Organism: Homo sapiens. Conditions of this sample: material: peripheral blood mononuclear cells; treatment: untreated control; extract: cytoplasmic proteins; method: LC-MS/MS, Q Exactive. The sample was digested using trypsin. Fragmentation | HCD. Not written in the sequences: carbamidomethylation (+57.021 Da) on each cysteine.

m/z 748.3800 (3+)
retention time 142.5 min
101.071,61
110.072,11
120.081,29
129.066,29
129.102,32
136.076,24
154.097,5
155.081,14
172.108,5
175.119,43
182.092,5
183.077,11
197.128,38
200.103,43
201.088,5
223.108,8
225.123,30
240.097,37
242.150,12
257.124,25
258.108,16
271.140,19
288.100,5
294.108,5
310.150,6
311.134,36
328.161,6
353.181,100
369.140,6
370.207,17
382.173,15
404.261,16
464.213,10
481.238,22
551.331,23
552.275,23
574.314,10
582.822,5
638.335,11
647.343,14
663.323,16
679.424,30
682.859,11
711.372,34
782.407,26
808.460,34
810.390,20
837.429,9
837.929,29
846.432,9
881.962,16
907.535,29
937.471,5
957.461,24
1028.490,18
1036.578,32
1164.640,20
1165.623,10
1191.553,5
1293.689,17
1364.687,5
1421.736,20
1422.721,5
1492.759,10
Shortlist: {"(pyro)-QLQQAQAAGAEQEVEKFTKR": "90%"}
Formula: C96H155N29O33; Monoisotopic mass: 2242.1342 Da; Bond coverage: 17 of 19; Protein: Flap endonuclease 1 (FEN1, P39748); Order taken from the database: Q1-L2, T18-K19
Identified fragments:
101.071,61 imm Q
110.072,11 ?
120.081,29 imm F
129.066,29 int(AG)
129.102,32 ?
136.076,24 ?
154.097,5 ?
155.081,14 ?
172.108,5 int(QA-CO)
175.119,43 y1
182.092,5 ?
183.077,11 int(AE-H2O)
197.128,38 a2
200.103,43 int(QA)
201.088,5 int(AE)
223.108,8 ?
225.123,30 b2
240.097,37 int(EQ-H2O)
242.150,12 int(LQ)
257.124,25 int(QQ)
258.108,16 int(EQ)
271.140,19 int(AQA)
288.100,5 ?
294.108,5 ?
310.150,6 ?
311.134,36 ?
328.161,6 int(QQA)
353.181,100 b3
369.140,6 ?
370.207,17 int(LQQ)
382.173,15 ?
404.261,16 y3
464.213,10 b4-NH3
481.238,22 b4
551.331,23 y4
552.275,23 b5
574.314,10 y9-NH3^2+
582.822,5 y9^2+
638.335,11 y10-H2O^2+
647.343,14 y10^2+
663.323,16 ?
679.424,30 y5
682.859,11 y11^2+
711.372,34 y12^2+
782.407,26 y14^2+
808.460,34 y6
810.390,20 ?
837.429,9 y15-H2O^2+
837.929,29 y15-NH3^2+
846.432,9 y15^2+
881.962,16 y16^2+
907.535,29 y7
937.471,5 y17-NH3^2+
957.461,24 ?
1028.490,18 ?
1036.578,32 y8
1164.640,20 y9
1165.623,10 ?
1191.553,5 ?
1293.689,17 y10
1364.687,5 ?
1421.736,20 y12
1422.721,5 ?
1492.759,10 y13